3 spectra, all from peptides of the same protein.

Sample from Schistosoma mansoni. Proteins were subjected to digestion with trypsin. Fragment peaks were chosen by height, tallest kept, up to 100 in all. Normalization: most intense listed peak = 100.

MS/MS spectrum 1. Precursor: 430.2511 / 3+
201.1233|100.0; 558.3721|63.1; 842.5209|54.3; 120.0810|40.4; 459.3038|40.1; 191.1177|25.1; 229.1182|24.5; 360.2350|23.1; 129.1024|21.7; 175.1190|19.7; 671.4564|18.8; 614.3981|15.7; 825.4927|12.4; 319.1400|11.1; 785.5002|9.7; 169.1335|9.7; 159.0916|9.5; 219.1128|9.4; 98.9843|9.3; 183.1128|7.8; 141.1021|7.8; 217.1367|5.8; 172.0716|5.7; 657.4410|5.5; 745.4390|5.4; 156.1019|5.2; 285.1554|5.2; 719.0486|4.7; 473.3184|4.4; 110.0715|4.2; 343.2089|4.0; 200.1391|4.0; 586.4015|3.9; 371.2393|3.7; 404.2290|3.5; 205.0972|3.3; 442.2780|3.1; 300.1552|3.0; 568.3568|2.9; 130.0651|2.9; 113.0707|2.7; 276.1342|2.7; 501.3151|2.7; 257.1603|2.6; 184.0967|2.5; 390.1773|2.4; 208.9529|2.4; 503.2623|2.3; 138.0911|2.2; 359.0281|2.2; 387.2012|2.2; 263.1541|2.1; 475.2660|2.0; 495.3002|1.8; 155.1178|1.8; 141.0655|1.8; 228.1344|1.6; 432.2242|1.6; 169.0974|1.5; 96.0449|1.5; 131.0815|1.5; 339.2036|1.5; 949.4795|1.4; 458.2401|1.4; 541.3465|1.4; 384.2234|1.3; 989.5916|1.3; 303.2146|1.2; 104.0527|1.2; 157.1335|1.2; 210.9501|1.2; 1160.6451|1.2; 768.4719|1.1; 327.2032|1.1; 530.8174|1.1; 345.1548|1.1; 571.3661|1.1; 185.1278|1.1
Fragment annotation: 175.1190: y1 +R; 303.2146: y2 +K; 360.2350: y3 +G; 459.3038: y4 +V; 558.3721: y5 +V; 671.4564: y6 +I; 785.5002: y7 +N; 842.5209: y8 +G; 989.5916: y9 +F; 495.3002: y9++; 530.8174: y10++ +A; 229.1182: b2 +DL; 300.1552: b3 +A; 343.2089: y3-NH3; 442.2780: y4-NH3; 541.3465: y5-NH3; 768.4719: y7-NH3; 825.4927: y8-NH3; 201.1233: a2; 157.1335: internal LA-CO; 172.0716: internal GN; 185.1278: internal LA; 191.1177: internal AF-CO; 200.1391: internal NI-CO; 205.0972: internal FG; 219.1128: internal AF; 228.1344: internal NI; 276.1342: internal AFG; 285.1554: internal GNI; 319.1400: internal FGN; 327.2032: internal NIV; 384.2234: internal GNIV; 390.1773: internal AFGN; 432.2242: internal FGNI; 120.0810: immonium F
Best hit: DLAFGNIVVGKR
Confidence: near certain, 99%

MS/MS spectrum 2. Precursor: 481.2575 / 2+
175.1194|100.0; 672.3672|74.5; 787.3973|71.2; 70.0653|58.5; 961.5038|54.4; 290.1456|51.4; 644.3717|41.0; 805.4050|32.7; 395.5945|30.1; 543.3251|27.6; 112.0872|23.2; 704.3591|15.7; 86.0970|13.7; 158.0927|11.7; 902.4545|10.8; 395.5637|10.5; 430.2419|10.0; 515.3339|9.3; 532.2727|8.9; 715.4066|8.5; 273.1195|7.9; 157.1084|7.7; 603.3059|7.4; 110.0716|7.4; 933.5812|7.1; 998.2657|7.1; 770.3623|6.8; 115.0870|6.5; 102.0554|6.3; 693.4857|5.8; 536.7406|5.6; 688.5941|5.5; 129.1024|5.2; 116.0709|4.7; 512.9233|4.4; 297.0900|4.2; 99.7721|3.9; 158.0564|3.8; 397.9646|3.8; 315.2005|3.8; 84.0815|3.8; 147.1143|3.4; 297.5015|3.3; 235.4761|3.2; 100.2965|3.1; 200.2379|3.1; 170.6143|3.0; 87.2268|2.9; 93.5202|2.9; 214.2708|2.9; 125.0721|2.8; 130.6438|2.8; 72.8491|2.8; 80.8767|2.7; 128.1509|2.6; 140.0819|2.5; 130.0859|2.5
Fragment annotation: 175.1194: y1 +R; 290.1456: y2 +D; 532.2727: y4 +LE; 603.3059: y5 +A; 704.3591: y6 +T; 805.4050: y7 +T; 430.2419: b4; 543.3251: b5 +L; 672.3672: b6 +E; 787.3973: b7 +D; 157.1084: y1-H2O; 158.0927: y1-NH3; 273.1195: y2-NH3; 770.3623: b7-NH3; 515.3339: a5; 644.3717: a6; 961.5038: precursor; 86.0970: immonium L/I; 102.0554: immonium E; 112.0872: immonium R-NH3
Best hit: RTTALEDR
Confidence: near certain, 99%

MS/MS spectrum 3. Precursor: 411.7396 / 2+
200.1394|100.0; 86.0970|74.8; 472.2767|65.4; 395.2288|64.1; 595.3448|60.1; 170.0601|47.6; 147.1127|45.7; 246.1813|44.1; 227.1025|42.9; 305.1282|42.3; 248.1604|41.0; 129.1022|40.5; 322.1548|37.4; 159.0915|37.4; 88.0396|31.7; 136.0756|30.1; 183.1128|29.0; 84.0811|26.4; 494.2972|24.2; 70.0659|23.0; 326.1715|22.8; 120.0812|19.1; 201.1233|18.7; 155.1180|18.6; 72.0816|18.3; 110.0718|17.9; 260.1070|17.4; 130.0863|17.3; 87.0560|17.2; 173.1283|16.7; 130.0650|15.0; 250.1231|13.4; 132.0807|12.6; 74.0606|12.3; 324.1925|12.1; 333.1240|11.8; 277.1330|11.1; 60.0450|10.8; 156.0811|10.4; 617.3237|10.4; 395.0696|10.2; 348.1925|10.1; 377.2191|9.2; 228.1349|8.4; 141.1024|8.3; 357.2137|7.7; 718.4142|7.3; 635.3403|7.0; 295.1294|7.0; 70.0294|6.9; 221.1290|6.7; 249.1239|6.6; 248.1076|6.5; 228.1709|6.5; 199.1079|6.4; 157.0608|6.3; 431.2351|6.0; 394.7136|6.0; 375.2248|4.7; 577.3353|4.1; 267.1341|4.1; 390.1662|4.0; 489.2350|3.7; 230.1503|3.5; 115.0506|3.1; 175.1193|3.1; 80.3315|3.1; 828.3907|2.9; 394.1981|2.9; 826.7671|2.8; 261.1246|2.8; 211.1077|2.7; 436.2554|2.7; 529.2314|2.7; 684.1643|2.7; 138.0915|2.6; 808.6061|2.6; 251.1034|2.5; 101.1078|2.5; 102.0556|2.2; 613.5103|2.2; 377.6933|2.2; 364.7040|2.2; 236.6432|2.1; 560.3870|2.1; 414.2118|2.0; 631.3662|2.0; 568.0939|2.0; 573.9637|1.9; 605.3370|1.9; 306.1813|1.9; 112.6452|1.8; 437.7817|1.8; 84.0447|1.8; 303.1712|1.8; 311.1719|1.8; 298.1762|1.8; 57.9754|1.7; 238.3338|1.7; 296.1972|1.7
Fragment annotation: 147.1127: y1 +K; 248.1604: y2 +T; 395.2288: y3 +F; 494.2972: y4 +V; 595.3448: y5 +T; 298.1762: y5++; 228.1349: b2 +NL; 129.1022: y1-H2O; 130.0863: y1-NH3; 230.1503: y2-H2O; 377.2191: y3-H2O; 577.3353: y5-H2O; 211.1077: b2-NH3; 311.1719: b3-H2O; 87.0560: a1; 200.1394: a2; 348.1925: internal TVF; 72.0816: immonium V; 74.0606: immonium T; 84.0811: immonium K-NH3; 86.0970: immonium L/I; 101.1078: immonium K; 120.0812: immonium F
Best hit: NLTVFTK
Confidence: near certain, 99%

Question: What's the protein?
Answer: Glucose transport protein (GTP1, Q26579).

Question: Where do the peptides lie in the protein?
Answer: DLAFGNIVVGKR (471-482), RTTALEDR (482-489), NLTVFTK (490-496).

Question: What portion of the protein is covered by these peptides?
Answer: covered=26; length=521 residues; coverage=5%